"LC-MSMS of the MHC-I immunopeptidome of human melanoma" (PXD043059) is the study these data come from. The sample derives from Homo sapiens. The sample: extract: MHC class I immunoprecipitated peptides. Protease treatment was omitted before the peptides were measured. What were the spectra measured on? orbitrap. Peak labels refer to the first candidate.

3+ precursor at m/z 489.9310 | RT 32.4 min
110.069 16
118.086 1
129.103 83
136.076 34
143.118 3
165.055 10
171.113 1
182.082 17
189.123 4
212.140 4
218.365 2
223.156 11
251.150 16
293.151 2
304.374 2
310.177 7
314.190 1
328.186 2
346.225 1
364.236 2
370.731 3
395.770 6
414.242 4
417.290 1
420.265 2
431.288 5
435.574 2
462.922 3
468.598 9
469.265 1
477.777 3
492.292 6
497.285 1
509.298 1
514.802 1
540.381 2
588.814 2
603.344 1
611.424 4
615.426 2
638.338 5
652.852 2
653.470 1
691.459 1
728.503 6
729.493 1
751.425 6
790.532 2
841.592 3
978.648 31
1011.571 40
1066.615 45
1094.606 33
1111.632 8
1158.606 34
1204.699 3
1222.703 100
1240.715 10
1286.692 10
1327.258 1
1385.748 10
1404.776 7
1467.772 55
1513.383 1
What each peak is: 182.082 -> y1, 310.177 -> y2, 328.186 -> b5++, 477.777 -> b8++, 1011.571 -> b9, 1158.606 -> b10, 1286.692 -> b11, 293.151 -> y2-NH3, 509.298 -> b4-NH3, 638.338 -> b5-NH3, 751.425 -> b6-NH3, 469.265 -> b8-NH3++, 497.285 -> b9-H2O++, 1094.606 -> b10-CH4SO, 1222.703 -> b11-CH4SO, 468.598 -> precursor-CH4SO+++, 1467.772 -> precursor, 136.076 -> Imm-Y
Likeliest peptide: RVNREIVSGM(+15.99)KY
Match confidence: 0.90
Elemental formula: C62H106N20O19S
Explained intensity: 52%
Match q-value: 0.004
Order not shown by the fragments: R1-E5, I6-S8
Likely also present: HLIKKAVAV [z=2] - 118.086 -> y1, 189.123 -> y2, 251.150 -> b2, 364.236 -> b3, 691.459 -> b6, 728.503 -> y7, 790.532 -> b7, 841.592 -> y8